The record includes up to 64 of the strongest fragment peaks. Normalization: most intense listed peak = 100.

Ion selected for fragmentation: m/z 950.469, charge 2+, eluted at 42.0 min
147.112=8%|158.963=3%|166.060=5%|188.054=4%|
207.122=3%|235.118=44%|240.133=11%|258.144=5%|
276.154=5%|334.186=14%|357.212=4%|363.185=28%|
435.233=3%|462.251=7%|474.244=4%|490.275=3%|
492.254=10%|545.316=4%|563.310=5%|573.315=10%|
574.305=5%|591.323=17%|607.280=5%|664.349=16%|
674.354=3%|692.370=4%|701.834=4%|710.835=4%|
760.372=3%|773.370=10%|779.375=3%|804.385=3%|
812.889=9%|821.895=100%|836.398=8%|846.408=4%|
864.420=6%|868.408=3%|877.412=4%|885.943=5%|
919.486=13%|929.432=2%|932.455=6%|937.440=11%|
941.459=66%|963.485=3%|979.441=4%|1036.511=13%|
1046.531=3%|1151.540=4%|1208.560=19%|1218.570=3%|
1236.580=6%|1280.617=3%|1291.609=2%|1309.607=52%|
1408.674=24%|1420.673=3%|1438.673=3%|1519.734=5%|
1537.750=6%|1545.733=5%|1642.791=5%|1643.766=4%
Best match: EKPHVTGDVTGDTTVSEK - very strong, 99%
PTMs: none | Theoretical neutral mass: 1898.9222 Da | Bond coverage: 16 of 17 | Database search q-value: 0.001 | Termini: one end was not made by the enzyme
Annotated peaks: 147.112 y1, 276.154 y2, 363.185 y3, 462.251 y4, 664.349 y6, 779.375 y7, 836.398 y8, 937.440 y9, 1036.511 y10, 1151.540 y11, 1208.560 y12, 1309.607 y13, 1408.674 y14, 1545.733 y15, 773.370 y15++, 1642.791 y16, 821.895 y16++, 885.943 y17++, 258.144 b2, 492.254 b4, 591.323 b5, 692.370 b6, 864.420 b8, 963.485 b9, 1236.580 b12, 1438.673 b14, 1537.750 b15, 812.889 b16++, 877.412 b17++, 240.133 b2-H2O, 474.244 b4-H2O, 573.315 b5-H2O, 674.354 b6-H2O, 846.408 b8-H2O, 1046.531 b10-H2O, 1218.570 b12-H2O, 1420.673 b14-H2O, 710.835 b14-H2O++, 1519.734 b15-H2O, 760.372 b15-H2O++, 804.385 b16-NH3++, 868.408 b17-H2O++, 941.459 precursor-H2O++, 207.122 internal PH-CO, 235.118 internal PH, 334.186 internal PHV, 435.233 internal PHVT, 607.280 internal PHVTGD

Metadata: The sample derives from Arabidopsis thaliana. The study asks how GSK3 (ASKβ/AtSK31)-mediated phosphorylation of the chromatin protein DEK3 at T313 changes nuclear DEK3 protein complexes in Arabidopsis. GFP immunoprecipitations from cross-linked nuclear extracts of seedlings expressing wild-type DEK3-GFP, phospho-null T313A or phospho-mimic T313D DEK3-GFP were compared with untagged Col-0 controls, in three batches. Sample details: material: seedling nuclei; time: 10 days old; genotype: DEK3-GFP wild type; treatment: GFP immunoprecipitation; extract: anti-GFP pull-down of cross-linked nuclear extract. enzyme=trypsin. Instrument: Q Exactive; fragmentation: HCD.